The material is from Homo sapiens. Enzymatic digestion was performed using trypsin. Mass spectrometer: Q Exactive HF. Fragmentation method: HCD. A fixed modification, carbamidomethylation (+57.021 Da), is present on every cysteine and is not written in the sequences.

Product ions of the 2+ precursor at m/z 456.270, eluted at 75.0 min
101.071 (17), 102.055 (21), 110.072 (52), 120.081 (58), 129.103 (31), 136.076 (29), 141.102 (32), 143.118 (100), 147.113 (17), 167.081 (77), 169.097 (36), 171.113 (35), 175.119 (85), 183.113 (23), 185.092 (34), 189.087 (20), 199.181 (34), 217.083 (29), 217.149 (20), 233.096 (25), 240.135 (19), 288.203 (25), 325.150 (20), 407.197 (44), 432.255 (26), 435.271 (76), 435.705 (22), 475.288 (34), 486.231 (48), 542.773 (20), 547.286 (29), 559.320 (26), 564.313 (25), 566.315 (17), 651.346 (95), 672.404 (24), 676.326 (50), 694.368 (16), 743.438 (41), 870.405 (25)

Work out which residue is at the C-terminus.
It is arginine (R).

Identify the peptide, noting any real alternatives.
APALLEAAR (confidence 0.99)

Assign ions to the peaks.
175.119: y1, 743.438: y7, 169.097: b2, 141.102: a2, 559.320: y5, 672.404: y6, 102.055: immonium E, 240.135: b3
Apparently also in the isolation window: GLLLTGHEDGTVR, 3+, precursor 456.58. Ions: 171.113: b2, 432.255: y4, 547.286: y5, 676.326: y6, 870.405: y8